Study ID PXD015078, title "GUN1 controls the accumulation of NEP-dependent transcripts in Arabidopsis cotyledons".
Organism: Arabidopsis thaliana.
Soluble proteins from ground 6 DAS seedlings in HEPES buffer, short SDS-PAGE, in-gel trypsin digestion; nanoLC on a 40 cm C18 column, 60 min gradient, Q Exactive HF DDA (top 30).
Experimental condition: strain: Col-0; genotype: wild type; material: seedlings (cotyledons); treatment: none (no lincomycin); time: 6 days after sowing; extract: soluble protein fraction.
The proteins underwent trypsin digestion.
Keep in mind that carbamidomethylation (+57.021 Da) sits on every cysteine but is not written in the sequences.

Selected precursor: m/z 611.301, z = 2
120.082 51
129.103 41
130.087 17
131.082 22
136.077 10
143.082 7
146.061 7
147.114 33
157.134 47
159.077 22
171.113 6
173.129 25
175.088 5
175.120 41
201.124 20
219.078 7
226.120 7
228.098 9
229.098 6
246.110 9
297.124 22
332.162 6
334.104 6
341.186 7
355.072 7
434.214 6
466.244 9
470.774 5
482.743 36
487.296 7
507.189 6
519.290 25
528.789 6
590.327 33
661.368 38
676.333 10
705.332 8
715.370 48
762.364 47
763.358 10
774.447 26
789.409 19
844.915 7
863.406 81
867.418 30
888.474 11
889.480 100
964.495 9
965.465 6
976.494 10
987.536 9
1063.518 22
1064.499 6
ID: SASITGGYFYR
Probability: 99%
Other possibilities: none close
Mods: none; Molecular formula: C56H80N14O17; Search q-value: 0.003; Order taken from the database: S1-A2, G7-Y10
Identified fragments:
- y1, 175.120
- y5, 705.332
- y6, 762.364
- y7, 863.406
- y8, 976.494
- y9, 1063.518
- b2, 159.077
- b3, 246.110
- b3-H2O, 228.098
- b4-H2O, 341.186
- a2, 131.082
- F immonium, 120.082
- Y immonium, 136.077